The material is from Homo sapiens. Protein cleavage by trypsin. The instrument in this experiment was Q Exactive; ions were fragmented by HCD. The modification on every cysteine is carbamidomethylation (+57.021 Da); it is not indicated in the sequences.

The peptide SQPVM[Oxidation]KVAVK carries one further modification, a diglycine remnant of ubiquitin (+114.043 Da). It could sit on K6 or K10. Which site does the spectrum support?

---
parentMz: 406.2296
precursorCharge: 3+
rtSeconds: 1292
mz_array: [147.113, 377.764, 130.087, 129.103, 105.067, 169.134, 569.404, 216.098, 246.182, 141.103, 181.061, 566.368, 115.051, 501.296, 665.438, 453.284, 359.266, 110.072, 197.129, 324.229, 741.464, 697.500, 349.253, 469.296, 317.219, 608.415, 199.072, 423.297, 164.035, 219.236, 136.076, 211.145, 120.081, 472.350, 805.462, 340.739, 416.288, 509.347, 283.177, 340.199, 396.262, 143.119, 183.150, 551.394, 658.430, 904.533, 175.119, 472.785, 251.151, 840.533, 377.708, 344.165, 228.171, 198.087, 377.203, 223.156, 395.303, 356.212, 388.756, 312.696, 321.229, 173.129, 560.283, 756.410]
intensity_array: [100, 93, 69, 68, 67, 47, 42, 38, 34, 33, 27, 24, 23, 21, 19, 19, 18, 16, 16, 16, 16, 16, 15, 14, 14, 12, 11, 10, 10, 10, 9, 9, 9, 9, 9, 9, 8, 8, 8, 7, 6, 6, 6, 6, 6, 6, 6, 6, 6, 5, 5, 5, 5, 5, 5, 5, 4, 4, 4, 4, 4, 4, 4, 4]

The modification is on K6: SQPVM[Oxidation]K[GG]VAVK. Ion(s) y1 at 147.113, y2 at 246.182 and y3 at 317.219: match for K6, no match for K10.

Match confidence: 99%
Interpreted peaks:
mz,ion
147.113,y1
246.182,y2
317.219,y3
416.288,y4
658.430,y5
805.462,y6
904.533,y7
501.296,y8++
216.098,b2
129.103,y1-H2O
130.087,y1-NH3
228.171,y2-H2O
741.464,y6-CH4SO
840.533,y7-CH4SO
469.296,y8-CH4SO++
198.087,b2-H2O
199.072,b2-NH3
344.165,PVM[Oxidation] internal
756.410,PVM[Oxidation]K[GG]VA internal